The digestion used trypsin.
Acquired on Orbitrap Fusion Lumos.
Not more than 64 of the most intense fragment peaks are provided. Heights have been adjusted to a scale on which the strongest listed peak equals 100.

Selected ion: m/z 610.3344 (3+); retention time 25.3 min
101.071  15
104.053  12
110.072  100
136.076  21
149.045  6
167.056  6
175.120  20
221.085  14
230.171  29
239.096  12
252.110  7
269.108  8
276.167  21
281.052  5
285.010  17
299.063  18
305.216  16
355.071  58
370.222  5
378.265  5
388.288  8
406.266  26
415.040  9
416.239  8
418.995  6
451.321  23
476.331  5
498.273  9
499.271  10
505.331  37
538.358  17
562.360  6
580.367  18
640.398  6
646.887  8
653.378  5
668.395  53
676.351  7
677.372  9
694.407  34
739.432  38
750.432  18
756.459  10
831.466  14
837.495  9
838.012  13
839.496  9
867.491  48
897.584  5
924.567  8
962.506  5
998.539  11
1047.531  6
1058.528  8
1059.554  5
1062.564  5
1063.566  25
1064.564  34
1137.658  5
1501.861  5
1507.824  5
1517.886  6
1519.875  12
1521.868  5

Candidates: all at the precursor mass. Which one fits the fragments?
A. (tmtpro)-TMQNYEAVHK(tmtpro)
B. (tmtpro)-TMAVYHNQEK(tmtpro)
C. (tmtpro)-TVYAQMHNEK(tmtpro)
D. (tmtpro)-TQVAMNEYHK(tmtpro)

(C)

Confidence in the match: secure
Interpreted peaks:
y1: 451.321
y2: 580.367
y3: 694.407
y4: 831.466
y4 2+: 416.239
y5: 962.506
b1: 406.266
b2: 505.331
b3: 668.395
b4: 739.432
b5: 867.491
b6: 998.539
a1: 378.265
a3: 640.398
a5: 839.496
internal-HN: 252.110
internal-MH: 269.108
imm(Q): 101.071
imm(M): 104.053
imm(H): 110.072
imm(Y): 136.076
whole tag: 305.216